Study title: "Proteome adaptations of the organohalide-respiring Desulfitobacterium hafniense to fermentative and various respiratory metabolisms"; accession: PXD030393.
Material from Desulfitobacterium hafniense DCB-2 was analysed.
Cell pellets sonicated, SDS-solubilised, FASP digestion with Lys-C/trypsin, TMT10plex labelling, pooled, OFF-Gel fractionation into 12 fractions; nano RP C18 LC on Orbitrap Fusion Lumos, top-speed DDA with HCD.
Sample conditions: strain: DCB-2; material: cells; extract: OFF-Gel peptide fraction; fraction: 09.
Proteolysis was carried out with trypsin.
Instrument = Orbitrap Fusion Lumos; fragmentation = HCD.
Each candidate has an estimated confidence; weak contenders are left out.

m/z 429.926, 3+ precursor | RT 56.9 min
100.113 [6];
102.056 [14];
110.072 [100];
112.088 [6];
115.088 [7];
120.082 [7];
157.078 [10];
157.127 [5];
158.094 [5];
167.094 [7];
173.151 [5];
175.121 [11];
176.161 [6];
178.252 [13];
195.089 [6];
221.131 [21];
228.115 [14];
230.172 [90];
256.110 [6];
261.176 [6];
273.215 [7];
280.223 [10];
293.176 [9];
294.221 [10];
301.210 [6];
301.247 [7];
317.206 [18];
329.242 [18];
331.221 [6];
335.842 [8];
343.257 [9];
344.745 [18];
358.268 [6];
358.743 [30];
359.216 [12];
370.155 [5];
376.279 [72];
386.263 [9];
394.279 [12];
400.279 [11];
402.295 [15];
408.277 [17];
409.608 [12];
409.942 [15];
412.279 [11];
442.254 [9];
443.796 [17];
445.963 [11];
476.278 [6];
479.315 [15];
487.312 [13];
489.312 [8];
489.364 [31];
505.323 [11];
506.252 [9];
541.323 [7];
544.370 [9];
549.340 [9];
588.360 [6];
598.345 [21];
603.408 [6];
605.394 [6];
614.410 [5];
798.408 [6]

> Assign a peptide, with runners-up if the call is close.
- [+229.1629]-EM[+15.9949]VGHLK[+229.1629]: strong, 95%

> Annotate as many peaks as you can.
376.28 [y1]; 489.36 [y2]; 359.22 [b1]; 506.25 [b2]; 331.22 [a1]; 102.06 [E immonium]; 110.07 [H immonium]; 230.17 [tag ion]

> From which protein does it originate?
TRAP dicarboxylate transporter, DctM subunit (Dhaf_1795, B8FQF1), residues 86 to 92.